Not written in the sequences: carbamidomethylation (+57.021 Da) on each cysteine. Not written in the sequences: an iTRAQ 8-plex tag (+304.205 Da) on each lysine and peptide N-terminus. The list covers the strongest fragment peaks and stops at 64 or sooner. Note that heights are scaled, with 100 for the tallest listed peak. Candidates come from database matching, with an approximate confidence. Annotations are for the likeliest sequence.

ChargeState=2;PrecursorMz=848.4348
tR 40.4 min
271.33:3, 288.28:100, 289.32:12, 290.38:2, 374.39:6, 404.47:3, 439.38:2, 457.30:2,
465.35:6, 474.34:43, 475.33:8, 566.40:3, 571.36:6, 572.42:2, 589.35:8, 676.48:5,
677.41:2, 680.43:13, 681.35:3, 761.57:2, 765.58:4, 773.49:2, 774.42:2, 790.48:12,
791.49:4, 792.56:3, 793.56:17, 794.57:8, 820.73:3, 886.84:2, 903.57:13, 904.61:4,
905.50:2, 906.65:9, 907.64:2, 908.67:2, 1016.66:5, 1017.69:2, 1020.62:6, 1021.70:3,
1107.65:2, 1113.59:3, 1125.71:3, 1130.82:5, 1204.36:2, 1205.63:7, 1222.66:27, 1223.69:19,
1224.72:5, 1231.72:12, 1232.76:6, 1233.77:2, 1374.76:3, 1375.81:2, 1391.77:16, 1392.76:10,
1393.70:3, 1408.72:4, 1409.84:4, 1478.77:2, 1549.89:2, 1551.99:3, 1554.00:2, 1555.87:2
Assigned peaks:
288.28  y2 +LR
474.34  y4 +GE
589.35  y5 +N(+0.98)
676.48  y6 +S
790.48  y7 +N
903.57  y8 +L
1016.66  y9 +I
1130.82  y10 +N
1231.72  y11 +T
465.35  b1 +C
566.40  b2 +T
680.43  b3 +N
793.56  b4 +I
906.65  b5 +L
1020.62  b6 +N
1107.65  b7 +S
1222.66  b8 +N(+0.98)
1408.72  b10 +GE
271.33  y2-NH3
571.36  y5-H2O
1113.59  y10-NH3
1205.63  b8-NH3
1391.77  b10-NH3
765.58  a4
475.33  y4 13C
677.41  y6 13C
681.35  b3 13C
791.49  y7 13C
794.57  b4 13C
904.61  y8 13C
907.64  b5 13C
1017.69  y9 13C
1021.70  b6 13C
1223.69  b8 13C
1232.76  y11 13C
1392.76  b10-NH3 13C
1409.84  b10 13C
Peptide matches:
1. CTNILNSN(+0.98)GELR - very strong, 99%
Molecular formula: C62[13C]7H118N21[15N]O25S | Calculated monoisotopic mass: 1694.8564 Da | Matched intensity: 84% | Cleavages seen: 9 of 11 | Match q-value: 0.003 | Measured neutral mass: 1694.855 Da | Order not shown by the fragments: G9-E10, L11-R12

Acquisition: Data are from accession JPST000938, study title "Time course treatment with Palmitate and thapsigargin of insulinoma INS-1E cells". Origin (species): Rattus rattus. Peptides were produced with trypsin as the protease. Instrument: LTQ Orbitrap Velos; fragmentation: CID. Fragment tolerance: 0.5 m/z.